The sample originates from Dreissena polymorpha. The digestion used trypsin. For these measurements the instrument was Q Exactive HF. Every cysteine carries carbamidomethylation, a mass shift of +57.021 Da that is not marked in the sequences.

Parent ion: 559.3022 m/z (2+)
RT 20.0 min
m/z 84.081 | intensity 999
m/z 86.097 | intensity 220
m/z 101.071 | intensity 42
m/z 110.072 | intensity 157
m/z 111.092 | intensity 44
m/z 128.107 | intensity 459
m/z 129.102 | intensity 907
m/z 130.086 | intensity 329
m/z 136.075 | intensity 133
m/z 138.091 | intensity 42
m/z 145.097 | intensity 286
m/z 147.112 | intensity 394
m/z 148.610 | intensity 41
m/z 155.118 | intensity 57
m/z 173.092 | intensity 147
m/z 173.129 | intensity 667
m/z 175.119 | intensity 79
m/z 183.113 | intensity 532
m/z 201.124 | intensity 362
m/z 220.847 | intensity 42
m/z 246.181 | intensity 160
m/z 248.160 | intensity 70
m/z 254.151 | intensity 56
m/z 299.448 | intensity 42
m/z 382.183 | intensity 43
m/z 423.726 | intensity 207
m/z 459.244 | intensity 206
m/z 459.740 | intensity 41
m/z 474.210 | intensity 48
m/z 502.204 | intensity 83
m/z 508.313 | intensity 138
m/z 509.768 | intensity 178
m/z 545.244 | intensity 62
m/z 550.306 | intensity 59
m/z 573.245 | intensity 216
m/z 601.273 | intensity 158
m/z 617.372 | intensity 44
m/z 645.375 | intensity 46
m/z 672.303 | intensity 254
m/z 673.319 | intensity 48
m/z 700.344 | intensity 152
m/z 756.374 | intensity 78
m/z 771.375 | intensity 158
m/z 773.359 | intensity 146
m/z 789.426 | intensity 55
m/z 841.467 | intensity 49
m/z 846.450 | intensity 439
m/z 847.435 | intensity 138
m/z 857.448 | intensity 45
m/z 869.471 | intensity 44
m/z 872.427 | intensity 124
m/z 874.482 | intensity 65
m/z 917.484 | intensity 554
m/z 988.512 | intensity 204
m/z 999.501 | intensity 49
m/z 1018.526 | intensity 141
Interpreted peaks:
147.112 y1
246.181 y2
508.313 y4
645.375 y5
789.426 y7
846.450 y8
423.726 y8^2
917.484 y9
459.244 y9^2
1018.526 y10
509.768 y10^2
201.124 b2
773.359 b8
872.427 b9
129.102 y1-H2O
130.086 y1-NH3
183.113 b2-H2O
254.151 b3-H2O
173.129 a2
550.306 p-H2O^2
145.097 int(TA-CO)
173.092 int(TA)
84.081 immonium K-NH3
110.072 immonium H
136.075 immonium Y
Top candidate: VTAGGSHYVVK (confidence 99%)
Mods: none
Elemental formula: C50H80N14O15
Mass error: -2.6 ppm
Bond coverage: 9 of 10
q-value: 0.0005
Protein match: Uncharacterized protein (DPMN_037776, A0A9D4RML7)
Species: Dreissena polymorpha
Precursor neutral mass: 1116.590 Da